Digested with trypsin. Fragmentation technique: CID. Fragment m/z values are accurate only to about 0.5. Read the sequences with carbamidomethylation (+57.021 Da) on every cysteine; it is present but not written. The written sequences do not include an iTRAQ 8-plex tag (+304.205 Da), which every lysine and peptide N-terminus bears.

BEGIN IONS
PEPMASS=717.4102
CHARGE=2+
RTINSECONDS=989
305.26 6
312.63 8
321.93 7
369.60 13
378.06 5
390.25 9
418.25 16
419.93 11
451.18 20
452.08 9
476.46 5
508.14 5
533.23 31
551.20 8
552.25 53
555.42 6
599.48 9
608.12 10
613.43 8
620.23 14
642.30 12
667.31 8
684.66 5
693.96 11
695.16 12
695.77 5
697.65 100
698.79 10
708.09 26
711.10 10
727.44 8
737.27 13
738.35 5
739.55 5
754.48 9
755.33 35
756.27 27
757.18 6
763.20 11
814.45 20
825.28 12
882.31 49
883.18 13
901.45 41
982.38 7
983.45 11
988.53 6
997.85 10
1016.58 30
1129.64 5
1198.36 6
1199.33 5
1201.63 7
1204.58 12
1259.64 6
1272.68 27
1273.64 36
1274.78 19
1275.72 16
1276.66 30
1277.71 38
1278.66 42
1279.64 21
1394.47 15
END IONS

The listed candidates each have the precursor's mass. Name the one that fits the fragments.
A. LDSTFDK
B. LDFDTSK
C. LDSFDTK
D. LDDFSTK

C = LDSFDTK. For the b and y ions, the match counts are 8 for A, 8 for B, 11 for C and 8 for D.

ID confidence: almost certain, 99%
Peak annotations:
y2 552.25
y3 667.31
y4 814.45
y5 901.45
y6 1016.58
b1 418.25
b2 533.23
b3 620.23
b5 882.31
b6 983.45
a1 390.25
y1 or y5(2+) 451.18
b5 isotope 883.18